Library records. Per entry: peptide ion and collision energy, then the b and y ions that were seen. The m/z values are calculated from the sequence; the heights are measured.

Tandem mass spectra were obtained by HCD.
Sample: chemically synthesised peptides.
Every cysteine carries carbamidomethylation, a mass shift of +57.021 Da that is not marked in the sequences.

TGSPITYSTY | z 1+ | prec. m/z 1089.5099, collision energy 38
159.076 54 b(2)
182.081 69 y(1)
246.108 100 b(3)
283.129 73 y(2)
343.161 87 b(4)
370.161 13 y(3)
456.245 48 b(5)
557.293 19 b(6)
634.272 4 y(5)
720.356 6 b(7)
844.409 4 y(7)

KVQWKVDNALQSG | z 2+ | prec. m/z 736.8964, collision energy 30
163.071 20 y(2)
228.171 26 b(2)
291.130 84 y(3)
535.293 25 b(9)²⁺
542.309 45 b(4)
591.835 45 b(10)²⁺
655.864 87 b(11)²⁺
670.404 35 b(5)
699.380 30 b(12)²⁺
769.472 28 b(6)
884.499 39 b(7)
931.484 14 y(9)
998.542 13 b(8)
1069.579 48 b(9)
1117.564 23 y(10)
1182.663 100 b(10)
1245.622 20 y(11)
1344.691 16 y(12)

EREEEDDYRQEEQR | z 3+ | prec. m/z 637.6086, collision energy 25
175.119 2 y(1)
303.178 10 y(2)
432.220 1 y(3)
504.746 100 y(7)²⁺
544.236 1 b(4)
562.260 11 y(8)²⁺
619.773 3 y(9)²⁺
684.295 2 y(10)²⁺
689.321 1 y(5)
740.303 3 b(11)²⁺
788.306 5 b(6)
804.824 16 b(12)²⁺
813.337 3 y(12)²⁺
868.853 3 b(13)²⁺
903.333 38 b(7)

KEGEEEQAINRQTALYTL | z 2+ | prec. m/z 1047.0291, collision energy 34
132.102 6 y(1)
233.150 61 y(2)
258.145 25 b(2)
315.166 13 b(3)
396.213 11 y(3)
444.209 22 b(4)
573.251 25 b(5)
642.813 13 b(11)²⁺
702.294 28 b(6)
706.842 15 b(12)²⁺
757.366 39 b(13)²⁺
792.884 100 b(14)²⁺
830.353 20 b(7)
849.426 87 b(15)²⁺
901.390 23 b(8)
930.958 43 b(16)²⁺
965.541 14 y(8)
981.482 16 b(17)²⁺
1014.474 22 b(9)
1079.584 41 y(9)
1192.668 20 y(10)
1263.706 23 y(11)
1284.618 8 b(11)
1391.764 15 y(12)
1412.676 8 b(12)
1520.807 10 y(13)